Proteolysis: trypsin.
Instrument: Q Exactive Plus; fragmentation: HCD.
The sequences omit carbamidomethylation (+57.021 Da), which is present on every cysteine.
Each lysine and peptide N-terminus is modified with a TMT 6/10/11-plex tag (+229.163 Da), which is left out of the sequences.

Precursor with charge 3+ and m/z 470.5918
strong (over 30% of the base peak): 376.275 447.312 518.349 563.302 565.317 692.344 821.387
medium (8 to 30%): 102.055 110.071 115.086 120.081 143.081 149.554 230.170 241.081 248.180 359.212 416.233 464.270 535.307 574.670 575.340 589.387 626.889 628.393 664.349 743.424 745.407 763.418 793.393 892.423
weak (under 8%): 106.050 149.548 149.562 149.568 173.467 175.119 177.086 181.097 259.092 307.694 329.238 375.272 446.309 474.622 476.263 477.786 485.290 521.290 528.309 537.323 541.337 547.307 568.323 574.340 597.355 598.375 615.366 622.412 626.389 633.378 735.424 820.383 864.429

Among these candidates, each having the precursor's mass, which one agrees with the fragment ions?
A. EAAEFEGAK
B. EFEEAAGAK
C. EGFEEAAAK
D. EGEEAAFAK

Choice C (EGFEEAAAK).

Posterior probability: 0.99
Peak annotations: Imm-E 102.055; int(AA-28) 115.086; Imm-F 120.081; int(AA) 143.081; intact tag 230.170; int(EE-18) 241.081; int(EE) 259.092; b1 359.212; y1 376.275; b2 416.233; y2 447.312; y3 518.349; a3 535.307; b3 563.302; y4 589.387; a4 664.349; b4 692.344; a5 793.393; b5 821.387; a6 864.429; b6 892.423